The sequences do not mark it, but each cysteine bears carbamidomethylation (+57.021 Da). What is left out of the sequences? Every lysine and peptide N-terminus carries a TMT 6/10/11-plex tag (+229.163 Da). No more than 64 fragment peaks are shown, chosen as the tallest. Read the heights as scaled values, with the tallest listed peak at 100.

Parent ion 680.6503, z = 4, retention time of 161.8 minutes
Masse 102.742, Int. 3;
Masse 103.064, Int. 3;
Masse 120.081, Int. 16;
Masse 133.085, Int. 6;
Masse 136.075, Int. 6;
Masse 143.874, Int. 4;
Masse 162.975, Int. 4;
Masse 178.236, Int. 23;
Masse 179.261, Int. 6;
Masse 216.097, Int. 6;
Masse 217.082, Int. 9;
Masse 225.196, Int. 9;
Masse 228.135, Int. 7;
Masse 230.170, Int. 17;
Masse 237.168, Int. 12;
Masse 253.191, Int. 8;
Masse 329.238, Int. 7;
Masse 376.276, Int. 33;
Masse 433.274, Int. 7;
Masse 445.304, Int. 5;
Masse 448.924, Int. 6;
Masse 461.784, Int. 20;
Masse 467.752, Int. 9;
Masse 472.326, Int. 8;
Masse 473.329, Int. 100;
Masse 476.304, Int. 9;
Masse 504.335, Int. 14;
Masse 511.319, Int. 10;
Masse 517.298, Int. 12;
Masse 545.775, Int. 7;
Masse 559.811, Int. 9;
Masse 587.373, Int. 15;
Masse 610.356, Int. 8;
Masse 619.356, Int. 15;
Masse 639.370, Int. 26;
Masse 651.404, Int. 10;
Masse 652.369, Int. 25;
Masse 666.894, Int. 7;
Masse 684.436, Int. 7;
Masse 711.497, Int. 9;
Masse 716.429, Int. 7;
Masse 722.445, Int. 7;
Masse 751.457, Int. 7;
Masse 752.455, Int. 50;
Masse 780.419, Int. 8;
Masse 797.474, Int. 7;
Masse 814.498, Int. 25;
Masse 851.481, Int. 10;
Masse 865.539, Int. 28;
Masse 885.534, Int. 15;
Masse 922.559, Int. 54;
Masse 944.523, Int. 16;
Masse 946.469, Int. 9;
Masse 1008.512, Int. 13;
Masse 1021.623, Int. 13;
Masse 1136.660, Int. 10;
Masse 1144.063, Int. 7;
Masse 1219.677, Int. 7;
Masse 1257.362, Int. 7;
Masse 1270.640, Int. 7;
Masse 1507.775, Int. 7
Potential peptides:
* VFYLLGVDTLVVTNAAGGLNPK, probability 99%
Mods: only the fixed ones | Molecular formula: C121[13C]8H209N27[15N]2O34 | Monoisotopic mass: 2718.5726 Da | Bonds covered: 13 of 21 | Protein match: Purine nucleoside phosphorylase (PNP, A0ABI7XWD4) | Residues: 116-137 | Organism: Felis catus | Stretches of unproven order: T9-A15, G17-L19
Interpreted peaks:
473.329 → y(2)
922.559 → b(6)
752.455 → b(4)
376.276 → y(1)
865.539 → b(5)
639.370 → b(3)
814.498 → y(6)
230.170 → intact tag
120.081 → immonium F
587.373 → y(3)
885.534 → y(7)
1021.623 → b(7)
237.168 → y(2)^2
1136.660 → b(8)
217.082 → DT internal
476.304 → b(2)
228.135 → LN internal
329.238 → b(1)
797.474 → y(6)-17
136.075 → immonium Y
216.097 → TN internal

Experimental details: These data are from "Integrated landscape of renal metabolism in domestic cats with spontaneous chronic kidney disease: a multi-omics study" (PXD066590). Organism of origin: Felis catus. Sample conditions: material: kidney medulla. Cleavage enzyme: trypsin. The peptides were measured on Orbitrap Fusion Lumos.